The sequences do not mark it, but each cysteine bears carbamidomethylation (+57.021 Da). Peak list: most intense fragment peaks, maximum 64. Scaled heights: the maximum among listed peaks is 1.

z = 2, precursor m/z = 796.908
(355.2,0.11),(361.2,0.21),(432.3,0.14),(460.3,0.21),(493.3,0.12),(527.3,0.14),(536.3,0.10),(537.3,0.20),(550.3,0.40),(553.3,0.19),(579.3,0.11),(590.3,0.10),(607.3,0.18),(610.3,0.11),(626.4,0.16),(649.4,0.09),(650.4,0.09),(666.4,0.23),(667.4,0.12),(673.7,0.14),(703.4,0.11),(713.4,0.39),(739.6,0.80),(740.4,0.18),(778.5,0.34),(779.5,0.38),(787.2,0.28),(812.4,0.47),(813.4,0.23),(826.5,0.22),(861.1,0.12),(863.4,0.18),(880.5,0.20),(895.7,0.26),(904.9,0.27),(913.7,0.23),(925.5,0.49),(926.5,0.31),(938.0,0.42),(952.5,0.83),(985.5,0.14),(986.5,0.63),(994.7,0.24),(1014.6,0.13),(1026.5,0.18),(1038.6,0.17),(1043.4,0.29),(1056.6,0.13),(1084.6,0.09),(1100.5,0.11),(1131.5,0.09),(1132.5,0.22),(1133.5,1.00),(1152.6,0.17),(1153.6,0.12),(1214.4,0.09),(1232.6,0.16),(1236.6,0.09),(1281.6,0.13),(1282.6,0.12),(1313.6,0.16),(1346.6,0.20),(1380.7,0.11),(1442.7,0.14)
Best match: VFNVFCLYGNVEK(+4.03) 99%
Molecular formula: C74H105[2H]4N17O20S
Matched intensity: 36%
Bonds covered: 10 of 12
From protein: Heterogeneous nuclear ribonucleoprotein L (HNRNPL, P14866)
Position in protein: 399-411
Organism: Homo sapiens
Order not shown by the fragments: V1-F2, N10-V11
Fragment assignments: b3 361.2 | a4 432.3 | b4 460.3 | y4 493.3 | y5 550.3 | a5 579.3 | b5-NH3 590.3 | b5 607.3 | y6 713.4 | y7 826.5 | b7-NH3 863.4 | b7 880.5 | y8 986.5 | b8-NH3 1026.5 | b8 1043.4 | b9 1100.5 | y9 1133.5 | y10 1232.6 | b11 1313.6 | y11 1346.6 | b12 1442.7

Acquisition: The sample was prepared from Homo sapiens. Experimental condition: strain: 293T; material: cell lysate; extract: streptavidin affinity purification. Digestion protease: trypsin. Instrument for these spectra: LTQ Orbitrap Velos. Low-resolution MS/MS; allow 0.5 m/z on fragment masses.